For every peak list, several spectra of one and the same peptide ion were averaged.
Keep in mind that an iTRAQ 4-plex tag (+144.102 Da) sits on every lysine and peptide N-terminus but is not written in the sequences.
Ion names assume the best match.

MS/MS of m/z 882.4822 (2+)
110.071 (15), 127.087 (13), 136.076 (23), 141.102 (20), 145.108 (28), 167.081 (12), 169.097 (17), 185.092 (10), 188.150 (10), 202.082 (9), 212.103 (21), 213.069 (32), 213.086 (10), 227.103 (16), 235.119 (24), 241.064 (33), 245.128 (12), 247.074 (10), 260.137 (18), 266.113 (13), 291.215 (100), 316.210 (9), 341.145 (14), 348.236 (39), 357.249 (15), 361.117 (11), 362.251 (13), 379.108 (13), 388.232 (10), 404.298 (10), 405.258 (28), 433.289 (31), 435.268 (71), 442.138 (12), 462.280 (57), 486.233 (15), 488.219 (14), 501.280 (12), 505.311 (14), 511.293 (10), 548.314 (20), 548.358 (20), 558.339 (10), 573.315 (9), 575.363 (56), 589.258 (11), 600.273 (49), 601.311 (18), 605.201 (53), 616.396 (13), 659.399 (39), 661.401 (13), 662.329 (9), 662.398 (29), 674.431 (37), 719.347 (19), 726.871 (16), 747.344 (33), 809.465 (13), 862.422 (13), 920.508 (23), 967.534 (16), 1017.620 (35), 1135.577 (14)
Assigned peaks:
* 291.215 = y1 +K
* 405.258 = y2 +N
* 462.280 = y3 +G
* 575.363 = y4 +L
* 674.431 = y5 +V
* 1017.620 = y8 +PFV
* 260.137 = b1 +D
* 486.233 = b3 +PE
* 600.273 = b4 +N
* 747.344 = b5 +F
* 388.232 = y2-NH3
* 558.339 = y4-NH3
* 719.347 = a5
* 341.145 = internal PEN
* 488.219 = internal PENF
* 145.108 = cleaved tag
Proposed peptide: DPENFPFVVLGNK
Posterior probability: 99%
Alternatives: none in contention
Mods: only the fixed ones
Chemical formula: C77[13C]6H126N18[15N]2O22
Calculated mass: 1762.9498 Da
Bonds covered: 9 of 12

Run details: The sample is from Plasmodium falciparum. Fragmentation mode: HCD.